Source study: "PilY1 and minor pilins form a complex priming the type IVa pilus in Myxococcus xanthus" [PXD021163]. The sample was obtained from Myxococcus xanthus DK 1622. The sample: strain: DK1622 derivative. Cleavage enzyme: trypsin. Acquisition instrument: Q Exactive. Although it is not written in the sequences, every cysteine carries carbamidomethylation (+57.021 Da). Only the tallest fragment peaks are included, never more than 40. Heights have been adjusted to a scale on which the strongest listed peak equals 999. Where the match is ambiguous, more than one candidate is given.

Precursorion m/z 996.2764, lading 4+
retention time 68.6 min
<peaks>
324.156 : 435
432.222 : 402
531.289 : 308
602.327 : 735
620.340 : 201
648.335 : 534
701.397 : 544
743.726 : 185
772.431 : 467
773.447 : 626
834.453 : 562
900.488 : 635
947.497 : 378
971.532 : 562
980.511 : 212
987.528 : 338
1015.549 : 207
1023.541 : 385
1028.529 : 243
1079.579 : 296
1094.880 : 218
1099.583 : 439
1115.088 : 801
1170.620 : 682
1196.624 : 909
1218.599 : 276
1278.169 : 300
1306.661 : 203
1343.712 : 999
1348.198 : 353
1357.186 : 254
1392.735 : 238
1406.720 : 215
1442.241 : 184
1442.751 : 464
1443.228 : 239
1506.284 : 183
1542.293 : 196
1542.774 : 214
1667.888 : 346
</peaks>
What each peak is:
| m/z | ion |
|---|---|
| 432.222 | y3 |
| 531.289 | y4 |
| 602.327 | y5 |
| 701.397 | y6 |
| 743.726 | b20(3+) |
| 772.431 | y7 |
| 900.488 | y8 |
| 971.532 | y9 |
| 1015.549 | b18(2+) |
| 1079.579 | b19(2+) |
| 1099.583 | y10 |
| 1115.088 | b20(2+) |
| 1170.620 | y11 |
| 1196.624 | b21(2+) |
| 1278.169 | b22(2+) |
| 1306.661 | b23(2+) |
| 1348.198 | b24-H2O(2+) |
| 1357.186 | b24(2+) |
| 1406.720 | b25(2+) |
| 1442.241 | b26(2+) |
| 1442.751 | b26(2+) 13C |
| 1506.284 | b27(2+) |
Candidate: VAELNVEQARREIFFGVAQAYYGTVAQAQAVAVQER - 0.90
Chemical formula: C177H277N51O54
Theoretical neutral mass: 3981.0497 Da
Precursor error: +6.7 ppm
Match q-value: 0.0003
Observed mass: 3981.076 Da